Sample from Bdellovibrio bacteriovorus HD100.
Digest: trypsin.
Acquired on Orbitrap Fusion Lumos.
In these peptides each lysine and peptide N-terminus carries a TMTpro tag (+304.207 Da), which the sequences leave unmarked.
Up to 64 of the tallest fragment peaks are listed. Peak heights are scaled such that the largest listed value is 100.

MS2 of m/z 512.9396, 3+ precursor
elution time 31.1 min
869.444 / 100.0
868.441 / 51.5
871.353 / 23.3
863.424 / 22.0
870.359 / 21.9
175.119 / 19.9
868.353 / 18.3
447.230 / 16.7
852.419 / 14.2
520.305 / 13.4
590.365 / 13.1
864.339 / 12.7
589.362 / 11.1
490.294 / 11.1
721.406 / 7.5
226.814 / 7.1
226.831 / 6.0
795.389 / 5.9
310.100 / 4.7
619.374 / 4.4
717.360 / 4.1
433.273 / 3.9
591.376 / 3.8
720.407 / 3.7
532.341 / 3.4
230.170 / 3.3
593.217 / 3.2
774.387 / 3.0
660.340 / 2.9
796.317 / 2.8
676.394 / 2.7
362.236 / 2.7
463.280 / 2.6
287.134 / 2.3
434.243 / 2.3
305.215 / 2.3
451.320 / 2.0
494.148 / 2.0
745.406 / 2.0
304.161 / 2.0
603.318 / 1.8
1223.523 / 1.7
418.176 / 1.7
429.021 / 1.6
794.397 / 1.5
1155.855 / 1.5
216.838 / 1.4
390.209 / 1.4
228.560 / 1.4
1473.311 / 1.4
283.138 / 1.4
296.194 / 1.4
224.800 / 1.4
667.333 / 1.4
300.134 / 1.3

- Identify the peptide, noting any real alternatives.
  SAGVGSGGGGVGSAGR
Est. probability: 99%

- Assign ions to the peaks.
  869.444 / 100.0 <unknown>
868.441 / 51.5 <unknown>
871.353 / 23.3 <unknown>
863.424 / 22.0 <unknown>
870.359 / 21.9 <unknown>
175.119 / 19.9 <y1>
868.353 / 18.3 <unknown>
447.230 / 16.7 <y5>
852.419 / 14.2 <unknown>
520.305 / 13.4 <b3>
590.365 / 13.1 <unknown>
864.339 / 12.7 <unknown>
589.362 / 11.1 <unknown>
490.294 / 11.1 <unknown>
721.406 / 7.5 <unknown>
226.814 / 7.1 <unknown>
226.831 / 6.0 <unknown>
795.389 / 5.9 <unknown>
310.100 / 4.7 <unknown>
619.374 / 4.4 <b4>
717.360 / 4.1 <y9>
433.273 / 3.9 <unknown>
591.376 / 3.8 <a4>
720.407 / 3.7 <unknown>
532.341 / 3.4 <unknown>
230.170 / 3.3 <unknown>
593.217 / 3.2 <unknown>
774.387 / 3.0 <y10>
660.340 / 2.9 <y8>
796.317 / 2.8 <unknown>
676.394 / 2.7 <b5>
362.236 / 2.7 <unknown>
463.280 / 2.6 <b2>
287.134 / 2.3 <unknown>
434.243 / 2.3 <unknown>
305.215 / 2.3 <intact tag>
451.320 / 2.0 <unknown>
494.148 / 2.0 <unknown>
745.406 / 2.0 <unknown>
304.161 / 2.0 <unknown>
603.318 / 1.8 <y7>
1223.523 / 1.7 <unknown>
418.176 / 1.7 <unknown>
429.021 / 1.6 <unknown>
794.397 / 1.5 <unknown>
1155.855 / 1.5 <unknown>
216.838 / 1.4 <unknown>
390.209 / 1.4 <y4>
228.560 / 1.4 <unknown>
1473.311 / 1.4 <unknown>
283.138 / 1.4 <unknown>
296.194 / 1.4 <unknown>
224.800 / 1.4 <unknown>
667.333 / 1.4 <unknown>
300.134 / 1.3 <unknown>

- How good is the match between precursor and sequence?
  The deviation from the calculated m/z of 512.9398 is -0.5 ppm.